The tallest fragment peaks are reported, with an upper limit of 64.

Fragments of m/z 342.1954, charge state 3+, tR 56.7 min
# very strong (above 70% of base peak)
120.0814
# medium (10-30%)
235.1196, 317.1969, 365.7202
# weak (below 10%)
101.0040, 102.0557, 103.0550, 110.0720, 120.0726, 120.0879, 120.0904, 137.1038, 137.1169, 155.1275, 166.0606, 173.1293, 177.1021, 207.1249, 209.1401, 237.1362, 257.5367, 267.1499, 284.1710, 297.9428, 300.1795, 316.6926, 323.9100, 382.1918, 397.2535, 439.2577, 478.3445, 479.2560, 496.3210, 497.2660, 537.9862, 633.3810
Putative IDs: {"FFPHVLEK[Label:13C(6)15N(2)]": "confident"}
Formula: C45[13C]6H73N9[15N]2O11
Calculated mass: 1023.5633 Da
Precursor error: +1.0 ppm
Matched intensity: 78%
Bonds covered: 7 of 7
Species: Homo sapiens
Fragment assignments: y1 at 155.1275; y2 at 284.1710; y3 at 397.2535; y4 at 496.3210; y5 at 633.3810; y5++ at 317.1969; y6++ at 365.7202; y7++ at 439.2577; y1-H2O at 137.1169; a2 at 267.1499; int PH-CO at 207.1249; int HV-CO at 209.1401; int PH at 235.1196; int HV at 237.1362; imm. E at 102.0557; imm. H at 110.0720; imm. F at 120.0814

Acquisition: In terms of species, the sample is from Homo sapiens. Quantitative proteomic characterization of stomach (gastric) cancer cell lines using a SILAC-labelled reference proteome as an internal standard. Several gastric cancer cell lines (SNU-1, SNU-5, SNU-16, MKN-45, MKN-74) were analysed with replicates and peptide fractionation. The sample: strain: SNU-16; material: cells; health: stomach cancer; fraction: fraction 6. The protease here was trypsin. Precursors were fragmented using HCD; instrument: Q Exactive.